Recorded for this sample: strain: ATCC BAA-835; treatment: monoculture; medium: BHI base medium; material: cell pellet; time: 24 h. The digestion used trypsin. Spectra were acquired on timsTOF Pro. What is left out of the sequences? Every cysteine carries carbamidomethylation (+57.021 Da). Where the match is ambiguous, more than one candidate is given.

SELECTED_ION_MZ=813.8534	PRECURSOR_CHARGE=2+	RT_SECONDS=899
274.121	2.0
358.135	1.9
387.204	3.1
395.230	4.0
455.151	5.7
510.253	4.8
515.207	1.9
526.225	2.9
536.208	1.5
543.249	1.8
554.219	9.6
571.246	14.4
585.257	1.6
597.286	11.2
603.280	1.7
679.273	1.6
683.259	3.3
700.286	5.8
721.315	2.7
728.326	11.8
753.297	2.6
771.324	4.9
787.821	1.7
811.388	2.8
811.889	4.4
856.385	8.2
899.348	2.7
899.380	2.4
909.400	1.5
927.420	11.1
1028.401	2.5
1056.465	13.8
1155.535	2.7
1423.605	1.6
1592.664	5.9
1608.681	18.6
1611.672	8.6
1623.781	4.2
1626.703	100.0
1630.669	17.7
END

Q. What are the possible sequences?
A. GQGDNVEAQMSDFTK
Est. probability: 0.99
Other candidates: nothing close

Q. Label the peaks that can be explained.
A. 358.14: b4, 395.23: y3, 455.15: b5-NH3, 510.25: y4, 543.25: a6, 554.22: b6-NH3, 571.25: b6, 597.29: y5, 683.26: b7-NH3, 700.29: b7, 721.32: y13++, 728.33: y6, 771.32: b8, 856.39: y7, 899.38: b9, 927.42: y8, 1056.47: y9, 1155.54: y10, 1423.61: y13-H2O, 1626.70: prec